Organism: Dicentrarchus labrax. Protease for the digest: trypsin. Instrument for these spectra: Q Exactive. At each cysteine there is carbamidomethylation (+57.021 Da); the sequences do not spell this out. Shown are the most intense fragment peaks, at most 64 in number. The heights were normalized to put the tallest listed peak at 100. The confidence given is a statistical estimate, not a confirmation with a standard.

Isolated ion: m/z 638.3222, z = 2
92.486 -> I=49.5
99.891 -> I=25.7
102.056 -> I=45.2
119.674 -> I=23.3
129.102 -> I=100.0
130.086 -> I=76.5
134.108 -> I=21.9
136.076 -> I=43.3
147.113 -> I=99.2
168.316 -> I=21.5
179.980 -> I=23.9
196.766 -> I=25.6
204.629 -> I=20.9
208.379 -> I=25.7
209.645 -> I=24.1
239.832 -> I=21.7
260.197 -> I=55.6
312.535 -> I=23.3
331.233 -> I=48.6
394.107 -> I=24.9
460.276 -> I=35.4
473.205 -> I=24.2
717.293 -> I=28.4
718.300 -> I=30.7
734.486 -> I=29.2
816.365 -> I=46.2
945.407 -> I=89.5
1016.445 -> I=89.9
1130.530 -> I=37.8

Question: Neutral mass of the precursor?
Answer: 1274.630 Da, obtained as 2 × (m/z − 1.00728).

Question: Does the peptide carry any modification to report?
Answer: No, none to report.

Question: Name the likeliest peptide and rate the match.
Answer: ERCEAAVEALK
Estimated probability: 99%

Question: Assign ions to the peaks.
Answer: 147.113 is y1; 260.197 is y2; 331.233 is y3; 460.276 is y4; 717.293 is b6; 816.365 is b7; 945.407 is b8; 473.205 is b8++; 1016.445 is b9; 129.102 is y1-H2O; 130.086 is y1-NH3; 102.056 is a1

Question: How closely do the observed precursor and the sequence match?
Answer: A theoretical m/z of 638.3217 puts the error at +0.8 ppm.

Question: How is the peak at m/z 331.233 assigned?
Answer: The peak at m/z 331.233 is the ion y3, which here means the last 3 residues (ALK), charge 1+.